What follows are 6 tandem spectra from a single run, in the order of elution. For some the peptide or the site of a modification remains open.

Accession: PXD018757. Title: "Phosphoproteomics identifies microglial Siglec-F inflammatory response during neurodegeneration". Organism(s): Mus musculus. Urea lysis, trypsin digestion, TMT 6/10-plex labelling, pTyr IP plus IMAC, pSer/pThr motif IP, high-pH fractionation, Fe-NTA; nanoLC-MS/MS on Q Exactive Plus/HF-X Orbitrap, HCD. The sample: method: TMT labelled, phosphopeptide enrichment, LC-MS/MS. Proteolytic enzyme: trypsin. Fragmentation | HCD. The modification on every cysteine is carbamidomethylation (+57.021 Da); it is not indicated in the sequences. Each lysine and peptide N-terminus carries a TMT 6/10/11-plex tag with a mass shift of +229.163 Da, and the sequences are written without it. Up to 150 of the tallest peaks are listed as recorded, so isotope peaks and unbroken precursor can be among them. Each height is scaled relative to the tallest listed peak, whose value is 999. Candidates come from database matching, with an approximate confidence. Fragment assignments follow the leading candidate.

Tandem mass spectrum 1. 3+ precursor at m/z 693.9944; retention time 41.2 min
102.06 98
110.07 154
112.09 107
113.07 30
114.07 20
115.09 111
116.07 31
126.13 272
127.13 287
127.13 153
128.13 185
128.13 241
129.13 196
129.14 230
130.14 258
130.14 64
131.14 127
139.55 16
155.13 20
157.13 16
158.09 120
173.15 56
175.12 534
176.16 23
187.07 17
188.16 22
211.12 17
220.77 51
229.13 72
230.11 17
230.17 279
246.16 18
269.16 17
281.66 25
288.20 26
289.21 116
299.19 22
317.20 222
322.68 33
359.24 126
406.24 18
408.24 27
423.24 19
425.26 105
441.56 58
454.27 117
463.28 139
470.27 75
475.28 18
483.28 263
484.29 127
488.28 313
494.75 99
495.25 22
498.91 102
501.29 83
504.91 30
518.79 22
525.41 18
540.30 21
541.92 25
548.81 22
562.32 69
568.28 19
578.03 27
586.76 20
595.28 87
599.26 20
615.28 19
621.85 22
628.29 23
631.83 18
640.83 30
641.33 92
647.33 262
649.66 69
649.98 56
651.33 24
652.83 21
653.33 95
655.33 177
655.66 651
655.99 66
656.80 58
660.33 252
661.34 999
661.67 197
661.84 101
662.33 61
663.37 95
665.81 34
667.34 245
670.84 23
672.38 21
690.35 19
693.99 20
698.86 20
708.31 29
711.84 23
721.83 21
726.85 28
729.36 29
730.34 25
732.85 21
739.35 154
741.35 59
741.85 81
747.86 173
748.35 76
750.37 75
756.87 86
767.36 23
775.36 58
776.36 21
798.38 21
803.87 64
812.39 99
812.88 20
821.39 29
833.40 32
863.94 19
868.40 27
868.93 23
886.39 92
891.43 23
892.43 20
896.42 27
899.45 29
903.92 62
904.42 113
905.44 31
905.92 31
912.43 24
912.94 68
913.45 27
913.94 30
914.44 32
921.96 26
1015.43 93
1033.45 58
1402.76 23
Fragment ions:
m/z 175.12: y1 +R
m/z 246.16: y2 +A
m/z 359.24: y3 +L
m/z 488.28: y4 +E
m/z 660.33: y6 +GD
m/z 775.36: y7 +D
m/z 1033.45: y9 +EE
m/z 595.28: y10(2+) +R
m/z 750.37: y13(2+) +PGR
m/z 317.20: b1 +S
m/z 891.43: b6
m/z 158.09: y1-NH3
m/z 229.13: y2-NH3
m/z 470.27: y4-H2O
m/z 886.39: y8-H2O
m/z 1015.43: y9-H2O
m/z 586.76: y10-NH3(2+)
m/z 741.35: y13-H2O(2+)
m/z 741.85: y13-NH3(2+)
m/z 833.40: y15-H3PO4(2+)
m/z 483.28: b3-H3PO4
m/z 475.28: b7-H3PO4(2+)
m/z 690.35: b11-H3PO4(2+)
m/z 747.86: b12-H3PO4(2+)
m/z 812.39: b13-H3PO4(2+)
m/z 868.93: b14-H3PO4(2+)
m/z 289.21: a1
m/z 661.34: precursor-H3PO4(3+)
m/z 693.99: precursor(3+)
m/z 102.06: Imm-E
m/z 112.09: Imm-R-NH3
m/z 230.17: cleaved tag
m/z 126.13: reporter ion
m/z 127.13: reporter ion
m/z 127.13: reporter ion
m/z 128.13: reporter ion
m/z 128.13: reporter ion
m/z 129.13: reporter ion
m/z 129.14: reporter ion
m/z 130.14: reporter ion
m/z 130.14: reporter ion
m/z 131.14: reporter ion
m/z 484.29: b3-H3PO4+i
m/z 661.67: precursor-H3PO4(3+)+i
m/z 776.36: y7+i
m/z 892.43: b6+i
Possible identities:
1) SPS[Phospho]PGRREEDGDELAR - 99%
Cleavages seen: 10 of 15
Protein: Oxygen-dependent coproporphyrinogen-III oxidase, mitochondrial (Cpox, P36552)
Organism: Mus musculus

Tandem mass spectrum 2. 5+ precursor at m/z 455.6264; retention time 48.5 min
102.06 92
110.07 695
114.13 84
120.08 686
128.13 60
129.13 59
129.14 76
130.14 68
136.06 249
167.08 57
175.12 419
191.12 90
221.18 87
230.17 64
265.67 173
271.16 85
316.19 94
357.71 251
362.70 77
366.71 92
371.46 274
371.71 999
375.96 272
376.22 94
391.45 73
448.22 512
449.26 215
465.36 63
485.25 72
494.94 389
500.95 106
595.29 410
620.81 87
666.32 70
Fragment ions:
m/z 175.12: y1 +R
m/z 448.22: y4 +GSE
m/z 595.29: y5 +F
m/z 666.32: y6 +A
m/z 620.81: y11(2+)
m/z 265.67: b3(2+) +SGR
m/z 371.71: b5-H3PO4(2+)
m/z 102.06: Imm-E
m/z 110.07: Imm-H
m/z 120.08: Imm-F
m/z 230.17: cleaved tag
m/z 128.13: reporter ion
m/z 129.13: reporter ion
m/z 129.14: reporter ion
m/z 130.14: reporter ion
Possible identities:
1) SGRET[Phospho]PPPRPSHAFGSER - 85%
Cleavages seen: 6 of 17
Protein: Paternally-expressed gene 3 protein (Peg3, Q3URU2)
Organism: Mus musculus

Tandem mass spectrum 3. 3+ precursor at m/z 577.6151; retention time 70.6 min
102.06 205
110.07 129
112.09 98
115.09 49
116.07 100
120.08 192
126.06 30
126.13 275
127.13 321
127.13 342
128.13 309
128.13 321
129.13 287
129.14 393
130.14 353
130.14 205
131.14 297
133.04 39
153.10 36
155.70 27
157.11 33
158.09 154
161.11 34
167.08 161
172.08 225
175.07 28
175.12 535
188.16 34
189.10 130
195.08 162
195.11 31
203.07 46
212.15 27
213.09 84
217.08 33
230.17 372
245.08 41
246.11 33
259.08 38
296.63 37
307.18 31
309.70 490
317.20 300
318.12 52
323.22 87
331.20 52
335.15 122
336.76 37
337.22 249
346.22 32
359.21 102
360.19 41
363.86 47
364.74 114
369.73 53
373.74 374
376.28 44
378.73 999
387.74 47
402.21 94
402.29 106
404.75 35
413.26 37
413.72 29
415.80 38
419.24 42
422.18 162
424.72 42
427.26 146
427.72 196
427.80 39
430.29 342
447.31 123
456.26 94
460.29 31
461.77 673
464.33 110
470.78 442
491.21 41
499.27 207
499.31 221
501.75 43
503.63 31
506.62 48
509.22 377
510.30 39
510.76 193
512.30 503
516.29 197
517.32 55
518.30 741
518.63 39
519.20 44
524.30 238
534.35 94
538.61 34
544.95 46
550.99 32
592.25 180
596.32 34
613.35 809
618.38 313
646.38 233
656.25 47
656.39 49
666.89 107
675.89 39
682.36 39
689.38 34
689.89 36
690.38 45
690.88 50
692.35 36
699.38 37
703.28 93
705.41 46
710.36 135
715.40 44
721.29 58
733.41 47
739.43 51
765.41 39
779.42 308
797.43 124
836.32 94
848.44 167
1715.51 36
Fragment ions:
m/z 175.12: y1 +R
m/z 419.24: y3 +PF
m/z 516.29: y4 +P
m/z 613.35: y5 +P
m/z 307.18: y5(2+)
m/z 317.20: b1 +S
m/z 430.29: b2 +L
m/z 517.32: b3 +S
m/z 337.22: b4(2+) +R
m/z 427.72: b5(2+) +T[Phospho]
m/z 157.11: y1-H2O
m/z 158.09: y1-NH3
m/z 402.21: y3-NH3
m/z 499.27: y4-NH3
m/z 596.32: y5-NH3
m/z 682.36: y6-H3PO4
m/z 779.42: y7-H3PO4
m/z 499.31: b3-H2O
m/z 656.39: b4-NH3
m/z 378.73: b5-H3PO4(2+)
m/z 427.26: b6-H3PO4(2+)
m/z 510.76: b7-H3PO4(2+)
m/z 402.29: a2
m/z 544.95: precursor-H3PO4(3+)
m/z 703.28: int(PS[Phospho]PPPF)
m/z 112.09: Imm-R-NH3
m/z 120.08: Imm-F
m/z 230.17: cleaved tag
m/z 126.13: reporter ion
m/z 127.13: reporter ion
m/z 127.13: reporter ion
m/z 128.13: reporter ion
m/z 128.13: reporter ion
m/z 129.13: reporter ion
m/z 129.14: reporter ion
m/z 130.14: reporter ion
m/z 130.14: reporter ion
m/z 131.14: reporter ion
Possible identities:
1) SLSRT[Phospho]PS[Phospho]PPPFR - 99%
Cleavages seen: 9 of 11
Protein: Arginine/serine-rich coiled-coil protein 2 (Rsrc2, A2RTL5)
Organism: Mus musculus

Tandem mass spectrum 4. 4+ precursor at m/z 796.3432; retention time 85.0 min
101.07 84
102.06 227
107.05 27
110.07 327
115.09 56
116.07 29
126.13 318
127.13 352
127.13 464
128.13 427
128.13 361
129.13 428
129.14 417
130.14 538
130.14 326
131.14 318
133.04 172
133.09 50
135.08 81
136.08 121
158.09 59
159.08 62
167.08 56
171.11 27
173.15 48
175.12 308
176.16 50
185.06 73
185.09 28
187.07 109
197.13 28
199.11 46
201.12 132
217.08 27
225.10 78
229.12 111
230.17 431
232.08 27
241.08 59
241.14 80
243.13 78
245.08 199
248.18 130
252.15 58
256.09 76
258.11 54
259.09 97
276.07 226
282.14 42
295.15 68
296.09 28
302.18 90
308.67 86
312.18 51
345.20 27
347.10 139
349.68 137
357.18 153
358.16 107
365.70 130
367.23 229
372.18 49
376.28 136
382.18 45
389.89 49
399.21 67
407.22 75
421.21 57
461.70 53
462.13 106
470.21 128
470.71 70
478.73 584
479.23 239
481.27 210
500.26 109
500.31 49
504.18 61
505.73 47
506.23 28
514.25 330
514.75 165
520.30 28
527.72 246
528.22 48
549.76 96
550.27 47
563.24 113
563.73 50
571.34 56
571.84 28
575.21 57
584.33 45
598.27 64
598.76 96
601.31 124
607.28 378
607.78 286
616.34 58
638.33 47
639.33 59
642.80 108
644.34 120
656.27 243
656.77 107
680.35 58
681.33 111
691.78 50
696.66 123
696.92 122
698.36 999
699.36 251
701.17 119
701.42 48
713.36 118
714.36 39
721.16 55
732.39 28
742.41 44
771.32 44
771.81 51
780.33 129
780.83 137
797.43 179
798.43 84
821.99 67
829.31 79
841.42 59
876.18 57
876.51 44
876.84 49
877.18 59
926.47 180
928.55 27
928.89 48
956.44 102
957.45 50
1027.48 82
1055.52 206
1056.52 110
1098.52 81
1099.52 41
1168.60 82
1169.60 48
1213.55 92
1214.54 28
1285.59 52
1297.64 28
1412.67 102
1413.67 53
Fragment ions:
m/z 175.12: y1 +R
m/z 312.18: y2 +H
m/z 399.21: y3 +S
m/z 500.26: y4 +T
m/z 601.31: y5 +T
m/z 698.36: y6 +P
m/z 349.68: y6(2+)
m/z 926.47: y8 +EV
m/z 1055.52: y9 +E
m/z 1168.60: y10 +I
m/z 1297.64: y11 +E
m/z 1412.67: y12 +D
m/z 367.23: b1 +H
m/z 481.27: b2 +N
m/z 241.14: b2(2+)
m/z 644.34: b3 +Y
m/z 527.72: b6(2+) +S[Phospho]QD
m/z 563.24: b7(2+) +A
m/z 656.27: b9(2+) +AD
m/z 691.78: b10(2+) +A
m/z 829.31: b12(2+) +CD
m/z 158.09: y1-NH3
m/z 295.15: y2-NH3
m/z 382.18: y3-NH3
m/z 680.35: y6-H2O
m/z 681.33: y6-NH3
m/z 713.36: b4-H3PO4
m/z 357.18: b4-H3PO4(2+)
m/z 841.42: b5-H3PO4
m/z 421.21: b5-H3PO4(2+)
m/z 956.44: b6-H3PO4
m/z 478.73: b6-H3PO4(2+)
m/z 1027.48: b7-H3PO4
m/z 514.25: b7-H3PO4(2+)
m/z 1098.52: b8-H3PO4
m/z 549.76: b8-H3PO4(2+)
m/z 1213.55: b9-H3PO4
m/z 607.28: b9-H3PO4(2+)
m/z 642.80: b10-H3PO4(2+)
m/z 780.33: b12-H3PO4(2+)
m/z 616.34: a3
m/z 159.08: int(DA-CO)
m/z 171.11: int(PT-CO)
m/z 187.07: int(DA)
m/z 197.13: int(VP)
m/z 199.11: int(PT)
m/z 201.12: int(DI-CO)
m/z 217.08: int(DE-CO)
m/z 225.10: int(SH)
m/z 229.12: int(DI)
m/z 232.08: int(AC)
m/z 241.08: int(EE-H2O)
m/z 243.13: int(EI)
m/z 245.08: int(DE)
m/z 258.11: int(DAA)
m/z 259.09: int(EE)
m/z 276.07: int(CD)
m/z 347.10: int(DAC)
m/z 358.16: int(IDE)
m/z 372.18: int(EIE)
m/z 462.13: int(DACD)
m/z 504.18: int(CDID)
m/z 101.07: Imm-Q
m/z 102.06: Imm-E
m/z 110.07: Imm-H
m/z 133.04: Imm-C(cam)
m/z 136.08: Imm-Y
m/z 230.17: cleaved tag
m/z 126.13: reporter ion
m/z 127.13: reporter ion
m/z 127.13: reporter ion
m/z 128.13: reporter ion
m/z 128.13: reporter ion
m/z 129.13: reporter ion
m/z 129.14: reporter ion
m/z 130.14: reporter ion
m/z 130.14: reporter ion
m/z 131.14: reporter ion
m/z 479.23: b6-H3PO4(2+)+i
m/z 514.75: b7-H3PO4(2+)+i
m/z 528.22: b6(2+)+i
m/z 550.27: b8-H3PO4(2+)+i
m/z 563.73: b7(2+)+i
m/z 607.78: b9-H3PO4(2+)+i
m/z 656.77: b9(2+)+i
m/z 699.36: y6+i
m/z 714.36: b4-H3PO4+i
m/z 780.83: b12-H3PO4(2+)+i
m/z 957.45: b6-H3PO4+i
m/z 1056.52: y9+i
m/z 1099.52: b8-H3PO4+i
m/z 1169.60: y10+i
m/z 1214.54: b9-H3PO4+i
m/z 1413.67: y12+i
Possible identities:
1) HNYS[Phospho]QDAADACDIDEIEEVPTTSHR - 99%
Cleavages seen: 19 of 24
Protein: Neuropilin and tolloid-like protein 1 (Neto1, Q8R4I7)
Organism: Mus musculus

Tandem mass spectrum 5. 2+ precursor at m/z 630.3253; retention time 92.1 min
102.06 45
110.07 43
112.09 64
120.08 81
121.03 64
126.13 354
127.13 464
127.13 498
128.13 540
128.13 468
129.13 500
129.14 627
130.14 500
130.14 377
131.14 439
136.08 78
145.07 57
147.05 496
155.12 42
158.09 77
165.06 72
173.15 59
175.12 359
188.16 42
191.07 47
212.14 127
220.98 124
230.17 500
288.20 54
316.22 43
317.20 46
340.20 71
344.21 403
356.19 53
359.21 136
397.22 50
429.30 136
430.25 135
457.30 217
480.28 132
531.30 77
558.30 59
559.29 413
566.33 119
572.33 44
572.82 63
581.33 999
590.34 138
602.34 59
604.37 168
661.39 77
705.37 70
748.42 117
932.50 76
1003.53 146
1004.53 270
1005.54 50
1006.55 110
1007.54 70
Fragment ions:
m/z 175.12: y1 +R
m/z 288.20: y2 +L
m/z 344.21: b1 +N
m/z 457.30: b2 +L
m/z 604.37: b3 +F
m/z 661.39: b4 +G
m/z 748.42: b5 +S
m/z 158.09: y1-NH3
m/z 558.30: y6-H3PO4
m/z 705.37: y7-H3PO4
m/z 316.22: a1
m/z 429.30: a2
m/z 581.33: precursor-H3PO4(2+)
m/z 112.09: Imm-R-NH3
m/z 120.08: Imm-F
m/z 230.17: cleaved tag
m/z 126.13: reporter ion
m/z 127.13: reporter ion
m/z 127.13: reporter ion
m/z 128.13: reporter ion
m/z 128.13: reporter ion
m/z 129.13: reporter ion
m/z 129.14: reporter ion
m/z 130.14: reporter ion
m/z 130.14: reporter ion
m/z 131.14: reporter ion
Possible identities:
1) NLFGSGS[Phospho]LR - 90%
2) NLFGS[Phospho]GSLR - 5%
These differ only in where the modification sits.
Cleavages seen: 7 of 8
Protein: Kinesin-like protein KIF1A (Kif1a, P33173)
Organism: Mus musculus

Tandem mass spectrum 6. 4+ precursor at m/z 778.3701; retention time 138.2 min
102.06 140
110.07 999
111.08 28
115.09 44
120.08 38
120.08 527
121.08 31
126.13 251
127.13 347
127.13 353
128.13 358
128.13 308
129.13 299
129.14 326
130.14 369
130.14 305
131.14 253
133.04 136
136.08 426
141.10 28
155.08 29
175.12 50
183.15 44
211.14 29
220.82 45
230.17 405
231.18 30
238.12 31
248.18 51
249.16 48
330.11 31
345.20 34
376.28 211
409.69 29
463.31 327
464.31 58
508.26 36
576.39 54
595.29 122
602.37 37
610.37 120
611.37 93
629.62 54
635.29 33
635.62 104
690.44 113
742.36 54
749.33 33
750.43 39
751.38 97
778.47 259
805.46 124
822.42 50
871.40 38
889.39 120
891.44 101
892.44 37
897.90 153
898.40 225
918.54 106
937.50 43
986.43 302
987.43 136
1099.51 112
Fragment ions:
m/z 376.28: y1 +K
m/z 463.31: y2 +S
m/z 576.39: y3 +L
m/z 690.44: y4 +N
m/z 805.46: y5 +D
m/z 918.54: y6 +L
m/z 345.20: b1 +D
m/z 508.26: b2 +Y
m/z 595.29: b3 +S
m/z 742.36: b4 +F
m/z 871.40: b5 +E
m/z 986.43: b6 +D
m/z 1099.51: b7 +L
m/z 749.33: b10(2+) +CHT
m/z 897.90: b13-H3PO4(2+)
m/z 102.06: Imm-E
m/z 110.07: Imm-H
m/z 120.08: Imm-F
m/z 133.04: Imm-C(cam)
m/z 136.08: Imm-Y
m/z 230.17: cleaved tag
m/z 126.13: reporter ion
m/z 127.13: reporter ion
m/z 127.13: reporter ion
m/z 128.13: reporter ion
m/z 128.13: reporter ion
m/z 129.13: reporter ion
m/z 129.14: reporter ion
m/z 130.14: reporter ion
m/z 130.14: reporter ion
m/z 131.14: reporter ion
m/z 111.08: Imm-H+i
m/z 121.08: Imm-F+i
m/z 231.18: cleaved tag+i
m/z 464.31: y2+i
m/z 898.40: b13-H3PO4(2+)+i
m/z 987.43: b6+i
Possible identities:
1) DYSFEDLCHTIS[Phospho]DHYLDNLSK - 75%
2) DYSFEDLCHT[Phospho]ISDHYLDNLSK - 10%
3) DYSFEDLCHTISDHY[Phospho]LDNLSK - 5%
These differ only in where the modification sits.
Protein: Ankyrin repeat and sterile alpha motif domain-containing protein 1B (Anks1b, Q8BIZ1)
Organism: Mus musculus